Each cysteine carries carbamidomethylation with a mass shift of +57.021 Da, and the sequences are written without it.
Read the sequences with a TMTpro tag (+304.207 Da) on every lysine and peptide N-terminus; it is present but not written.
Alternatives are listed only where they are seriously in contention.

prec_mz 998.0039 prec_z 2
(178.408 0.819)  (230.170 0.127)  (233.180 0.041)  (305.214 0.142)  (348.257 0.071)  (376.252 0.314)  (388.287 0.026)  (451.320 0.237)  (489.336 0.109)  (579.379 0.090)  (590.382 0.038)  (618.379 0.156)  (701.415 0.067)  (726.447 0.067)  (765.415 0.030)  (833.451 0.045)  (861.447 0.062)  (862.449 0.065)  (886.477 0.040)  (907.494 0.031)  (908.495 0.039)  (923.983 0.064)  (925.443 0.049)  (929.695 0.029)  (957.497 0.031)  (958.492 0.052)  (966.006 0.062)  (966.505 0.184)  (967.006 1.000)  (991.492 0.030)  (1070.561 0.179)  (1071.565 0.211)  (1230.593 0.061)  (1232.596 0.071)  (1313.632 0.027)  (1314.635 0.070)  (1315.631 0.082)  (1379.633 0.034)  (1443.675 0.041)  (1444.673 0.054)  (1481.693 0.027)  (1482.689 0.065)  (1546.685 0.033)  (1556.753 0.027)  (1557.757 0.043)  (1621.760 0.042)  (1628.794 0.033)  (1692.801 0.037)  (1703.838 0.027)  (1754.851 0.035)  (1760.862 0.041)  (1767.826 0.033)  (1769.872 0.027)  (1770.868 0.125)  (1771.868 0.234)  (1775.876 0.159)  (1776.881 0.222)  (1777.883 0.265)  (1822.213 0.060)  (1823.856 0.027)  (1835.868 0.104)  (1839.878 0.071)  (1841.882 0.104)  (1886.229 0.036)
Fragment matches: 451.320 y1, 579.379 y2, 726.447 y3, 886.477 y4, 1070.561 y6, 1230.593 y7, 376.252 b1, 489.336 b2, 618.379 b3, 765.415 b4, 925.443 b5, 1313.632 y8-64, 701.415 b4-64, 861.447 b5-64, 348.257 a1, 590.382 a3, 966.006 parent-64(2+), 305.214 whole tag, 862.449 b5-64 iso1, 1071.565 y6 iso1
Best candidate: ALEM(ox)CPSCFQK
Confidence: very high, 99%
Elemental formula: C73[13C]14H141N17[15N]4O25S3; Theoretical neutral mass: 1993.9921 Da; Bonds covered: 9 of 10; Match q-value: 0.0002; Species: Homo sapiens; Precursor neutral mass: 1993.993 Da; Stretches of unproven order: P6-S7

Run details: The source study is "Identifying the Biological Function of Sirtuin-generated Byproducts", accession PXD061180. The sample derives from Homo sapiens. Sample conditions: strain: HCT116; material: cell lysate; extract: soluble fraction after 48-58 °C heat gradient; multiplexed treatments: water control, O-acetyl-ADP-ribose, ADP-ribose, nicotinamide, NAD, AMP (1 mM each). The digest was prepared with trypsin. Setup: Orbitrap Fusion Lumos, HCD.